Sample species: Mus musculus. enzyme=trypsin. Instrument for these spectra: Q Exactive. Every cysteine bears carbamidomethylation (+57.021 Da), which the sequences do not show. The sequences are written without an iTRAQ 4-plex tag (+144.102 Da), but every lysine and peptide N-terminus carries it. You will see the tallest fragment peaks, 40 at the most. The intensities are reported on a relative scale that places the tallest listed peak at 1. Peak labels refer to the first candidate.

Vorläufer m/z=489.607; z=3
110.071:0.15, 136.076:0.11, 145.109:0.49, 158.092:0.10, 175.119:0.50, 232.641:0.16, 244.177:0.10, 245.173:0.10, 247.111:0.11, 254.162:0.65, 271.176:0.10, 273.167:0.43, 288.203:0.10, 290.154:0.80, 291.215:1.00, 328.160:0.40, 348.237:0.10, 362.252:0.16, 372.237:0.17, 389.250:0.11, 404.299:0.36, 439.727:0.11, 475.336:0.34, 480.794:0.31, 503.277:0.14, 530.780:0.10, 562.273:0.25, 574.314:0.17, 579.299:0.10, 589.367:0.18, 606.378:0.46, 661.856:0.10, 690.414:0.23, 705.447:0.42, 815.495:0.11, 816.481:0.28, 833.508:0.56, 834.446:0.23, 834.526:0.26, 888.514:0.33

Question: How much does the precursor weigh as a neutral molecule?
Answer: Using (m/z − 1.00728) × 3, the mass is 1465.799 Da.

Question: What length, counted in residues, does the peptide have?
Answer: 11 amino acid residues.

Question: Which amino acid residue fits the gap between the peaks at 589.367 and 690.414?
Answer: With a residue mass of 101.048, threonine (T) matches the gap of 101.047.

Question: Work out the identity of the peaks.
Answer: 175.119 y1, 288.203 y2, 389.250 y3, 589.367 y5, 690.414 y6, 888.514 y8, 232.641 b2^2, 579.299 b3, 290.154 b3^2, 439.727 b6^2, 158.092 y1-NH3, 271.176 y2-NH3, 562.273 b3-NH3, 530.780 b8-H2O^2, 136.076 Y immonium, 145.109 intact tag

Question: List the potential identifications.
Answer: YRDPTTVTTLR
Confidence: 99%